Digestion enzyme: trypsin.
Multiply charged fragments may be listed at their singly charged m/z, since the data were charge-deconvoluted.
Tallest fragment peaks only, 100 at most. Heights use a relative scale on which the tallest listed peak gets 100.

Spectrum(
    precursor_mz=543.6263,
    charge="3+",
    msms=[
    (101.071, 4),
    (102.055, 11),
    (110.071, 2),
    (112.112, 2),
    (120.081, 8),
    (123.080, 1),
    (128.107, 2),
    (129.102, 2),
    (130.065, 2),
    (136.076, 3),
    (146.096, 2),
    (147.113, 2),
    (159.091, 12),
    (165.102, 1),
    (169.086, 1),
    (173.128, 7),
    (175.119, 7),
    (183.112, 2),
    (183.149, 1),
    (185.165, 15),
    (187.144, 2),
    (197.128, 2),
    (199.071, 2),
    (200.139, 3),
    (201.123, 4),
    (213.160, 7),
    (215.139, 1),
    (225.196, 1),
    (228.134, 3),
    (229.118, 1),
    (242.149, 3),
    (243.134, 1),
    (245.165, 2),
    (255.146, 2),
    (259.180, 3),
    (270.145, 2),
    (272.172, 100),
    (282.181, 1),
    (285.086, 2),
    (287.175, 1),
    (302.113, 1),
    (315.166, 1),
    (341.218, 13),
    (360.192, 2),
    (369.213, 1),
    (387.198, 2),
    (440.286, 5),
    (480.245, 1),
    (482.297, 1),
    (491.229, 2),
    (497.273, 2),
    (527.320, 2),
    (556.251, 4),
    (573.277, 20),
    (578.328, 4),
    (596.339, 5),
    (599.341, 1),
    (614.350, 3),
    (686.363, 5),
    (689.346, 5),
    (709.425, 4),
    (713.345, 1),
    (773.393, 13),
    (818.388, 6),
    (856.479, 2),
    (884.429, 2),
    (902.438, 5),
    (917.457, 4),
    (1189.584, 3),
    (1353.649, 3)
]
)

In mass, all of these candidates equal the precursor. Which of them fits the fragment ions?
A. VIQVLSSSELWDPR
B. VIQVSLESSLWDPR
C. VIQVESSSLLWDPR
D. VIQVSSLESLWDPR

D, which is VIQVSSLESLWDPR. Counting the matched b and y ions gives 10 for A, 12 for B, 9 for C and 14 for D.

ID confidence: secure, 99%
Fragment ions: y1 (175.119), y2 (272.172), y3 (387.198), y4 (573.277), y5 (686.363), y6 (773.393), y7 (902.438), y10 (1189.584), b2 (213.160), b3 (341.218), b4 (440.286), b5 (527.320), b6 (614.350), b8 (856.479), y2-NH3 (255.146), y4-NH3 (556.251), y7-H2O (884.429), b6-H2O (596.339), b7-H2O (709.425), a2 (185.165), internal SL-CO (173.128), internal SL-H2O (183.112), internal QV-CO (200.139), internal SL (201.123), internal LE-CO (215.139), internal QV (228.134), internal IQ (242.149), internal LE (243.134), internal WD (302.113), internal QVS (315.166), immonium Q (101.071), immonium E (102.055), immonium W (159.091)